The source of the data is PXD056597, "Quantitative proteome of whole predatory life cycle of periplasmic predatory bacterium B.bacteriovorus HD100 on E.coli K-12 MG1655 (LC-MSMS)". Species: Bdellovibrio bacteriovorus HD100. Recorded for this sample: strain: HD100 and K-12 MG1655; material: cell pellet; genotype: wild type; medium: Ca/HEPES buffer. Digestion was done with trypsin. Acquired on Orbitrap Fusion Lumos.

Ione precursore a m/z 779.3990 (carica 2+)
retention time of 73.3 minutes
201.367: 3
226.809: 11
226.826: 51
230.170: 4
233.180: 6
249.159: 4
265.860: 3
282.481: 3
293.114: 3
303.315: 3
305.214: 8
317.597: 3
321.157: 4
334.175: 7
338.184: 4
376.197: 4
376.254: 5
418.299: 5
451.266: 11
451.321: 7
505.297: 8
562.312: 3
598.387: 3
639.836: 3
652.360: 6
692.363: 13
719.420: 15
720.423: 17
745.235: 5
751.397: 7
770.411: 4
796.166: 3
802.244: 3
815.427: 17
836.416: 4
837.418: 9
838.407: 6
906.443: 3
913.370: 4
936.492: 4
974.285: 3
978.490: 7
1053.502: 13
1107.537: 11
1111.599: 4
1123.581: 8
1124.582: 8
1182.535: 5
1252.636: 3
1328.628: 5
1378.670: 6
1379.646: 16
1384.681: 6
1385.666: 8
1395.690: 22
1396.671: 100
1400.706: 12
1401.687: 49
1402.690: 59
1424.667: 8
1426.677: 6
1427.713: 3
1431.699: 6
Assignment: (tmtpro)-AEFYYEIYR 0.90
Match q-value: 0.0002
From protein: Uncharacterized protein (Bd2132, Q6ML85)
Order not fixed by the main ion series: Y8-R9
Labelled peaks:
201.367: 3 "?"
226.809: 11 "?"
226.826: 51 "?"
230.170: 4 "?"
233.180: 6 "?"
249.159: 4 "?"
265.860: 3 "?"
282.481: 3 "?"
293.114: 3 "?"
303.315: 3 "?"
305.214: 8 "whole tag"
317.597: 3 "?"
321.157: 4 "y2-NH3"
334.175: 7 "?"
338.184: 4 "y2"
376.197: 4 "?"
376.254: 5 "b1"
418.299: 5 "?"
451.266: 11 "y3"
451.321: 7 "?"
505.297: 8 "b2"
562.312: 3 "?"
598.387: 3 "?"
639.836: 3 "?"
652.360: 6 "b3"
692.363: 13 "?"
719.420: 15 "?"
720.423: 17 "?"
745.235: 5 "?"
751.397: 7 "?"
770.411: 4 "?"
796.166: 3 "?"
802.244: 3 "?"
815.427: 17 "b4"
836.416: 4 "?"
837.418: 9 "?"
838.407: 6 "?"
906.443: 3 "y6"
913.370: 4 "?"
936.492: 4 "?"
974.285: 3 "?"
978.490: 7 "b5"
1053.502: 13 "y7"
1107.537: 11 "b6"
1111.599: 4 "?"
1123.581: 8 "?"
1124.582: 8 "?"
1182.535: 5 "y8"
1252.636: 3 "?"
1328.628: 5 "?"
1378.670: 6 "?"
1379.646: 16 "?"
1384.681: 6 "?"
1385.666: 8 "?"
1395.690: 22 "?"
1396.671: 100 "?"
1400.706: 12 "?"
1401.687: 49 "?"
1402.690: 59 "?"
1424.667: 8 "?"
1426.677: 6 "?"
1427.713: 3 "?"
1431.699: 6 "?"